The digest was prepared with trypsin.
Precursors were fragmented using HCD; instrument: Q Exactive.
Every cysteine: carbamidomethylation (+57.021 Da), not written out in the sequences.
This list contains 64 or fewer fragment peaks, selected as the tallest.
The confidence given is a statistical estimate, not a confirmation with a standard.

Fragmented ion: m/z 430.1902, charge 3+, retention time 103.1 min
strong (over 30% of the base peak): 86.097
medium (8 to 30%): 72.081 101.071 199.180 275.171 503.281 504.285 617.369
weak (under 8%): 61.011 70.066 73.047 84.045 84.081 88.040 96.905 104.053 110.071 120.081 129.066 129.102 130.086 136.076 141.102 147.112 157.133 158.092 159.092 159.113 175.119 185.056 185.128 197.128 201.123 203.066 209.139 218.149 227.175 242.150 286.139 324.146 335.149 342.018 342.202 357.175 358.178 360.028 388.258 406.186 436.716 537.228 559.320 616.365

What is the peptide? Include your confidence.
DDWHVVMACR (confident, 99%)

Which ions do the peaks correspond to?
72.081 (immonium V); 110.071 (immonium H); 406.186 (y3); 88.040 (a1); 104.053 (immonium M); 175.119 (y1); 537.228 (y4); 203.066 (a2); 335.149 (y2); 159.092 (immonium W); 158.092 (y1-NH3); 436.716 (y7^2)
Probable co-eluting peptide: GALIDIGAK, 2+, precursor 429.26. Ions: 129.066 (b2); 147.112 (y1); 218.149 (y2); 242.150 (b3); 275.171 (y3); 388.258 (y4); 503.281 (y5); 616.365 (y6)